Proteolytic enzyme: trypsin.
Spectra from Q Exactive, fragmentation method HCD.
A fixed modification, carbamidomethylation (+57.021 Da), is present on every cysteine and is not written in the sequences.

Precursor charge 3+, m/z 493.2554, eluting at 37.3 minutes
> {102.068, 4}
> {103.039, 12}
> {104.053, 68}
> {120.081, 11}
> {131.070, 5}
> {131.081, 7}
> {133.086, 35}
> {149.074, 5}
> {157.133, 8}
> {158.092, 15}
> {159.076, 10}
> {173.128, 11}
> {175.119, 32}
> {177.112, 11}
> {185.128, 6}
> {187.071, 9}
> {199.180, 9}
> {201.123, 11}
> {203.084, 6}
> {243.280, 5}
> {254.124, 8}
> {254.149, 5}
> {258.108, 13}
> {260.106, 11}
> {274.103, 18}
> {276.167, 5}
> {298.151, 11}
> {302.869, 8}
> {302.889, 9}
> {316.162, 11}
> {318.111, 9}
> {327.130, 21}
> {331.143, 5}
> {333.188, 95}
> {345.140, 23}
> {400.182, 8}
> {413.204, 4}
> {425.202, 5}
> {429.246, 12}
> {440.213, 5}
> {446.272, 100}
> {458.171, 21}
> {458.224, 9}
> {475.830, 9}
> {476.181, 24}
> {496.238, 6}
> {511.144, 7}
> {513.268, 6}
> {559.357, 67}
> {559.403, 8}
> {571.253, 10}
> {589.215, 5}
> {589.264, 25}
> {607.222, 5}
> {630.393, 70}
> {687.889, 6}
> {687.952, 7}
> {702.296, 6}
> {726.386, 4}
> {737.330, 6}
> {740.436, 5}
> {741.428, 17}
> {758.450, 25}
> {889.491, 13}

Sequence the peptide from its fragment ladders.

The neutral mass of the precursor (m/z 493.2554, 3+) is 1476.744 Da.

y series, C-terminal end first, starting from the mass of water plus a proton (19.018):
y1 175.119: +156.101 = R
y2 276.167: +101.048 = T
y3 333.188: +57.021 = G
y4 446.272: +113.084 = L/I
y5 559.357: +113.085 = L/I
y6 630.393: +71.036 = A
y7 758.450: +128.057 = Q
y8 889.491: +131.041 = M
What remains between the final y ion and the whole peptide (MH+)? 588.26 = an open gap

The b-ion series, read from the N-terminus, with a start of 1.007 (one proton):
b2 201.123: +200.116 = a gap that fits L/I + S, or T + V (order open)
b 458.224: +257.101 = a gap that fits A + W, or C(+57.02) + P, or E + Q (order open)
b 589.264: +131.040 = M

What the steps support is <200.116><257.101>MMQALLGTR; they leave the rest open. Mass does not tell L from I, so L stands for either.

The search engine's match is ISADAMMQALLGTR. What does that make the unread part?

200.116 Da is IS, whose residues add up to 200.116.
257.101 Da is ADA, whose residues add up to 257.101.
Its calculated mass is 1476.743 Da, and the precursor gives 1476.744.

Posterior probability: 0.99
Ions assigned: 104.053 -> M immonium, 131.081 -> int(SA-CO), 157.133 -> int(AL-CO), 158.092 -> y_1-NH3, 159.076 -> int(SA), 173.128 -> a_2, 175.119 -> y_1, 185.128 -> int(AL), 187.071 -> int(AD), 201.123 -> b_2, 203.084 -> int(AM), 254.149 -> b_3-H2O, 258.108 -> int(ADA), 260.106 -> int(MQ), 274.103 -> int(SAD), 276.167 -> y_2, 316.162 -> y_3-NH3, 318.111 -> int(DAM), 331.143 -> int(MQA), 333.188 -> y_3, 345.140 -> int(SADA), 429.246 -> y_4-NH3, 440.213 -> b_5-H2O, 446.272 -> y_4, 458.224 -> b_5, 559.357 -> y_5, 571.253 -> b_6-H2O, 589.264 -> b_6, 630.393 -> y_6, 702.296 -> b_7-H2O, 740.436 -> y_7-H2O, 741.428 -> y_7-NH3, 758.450 -> y_7, 889.491 -> y_8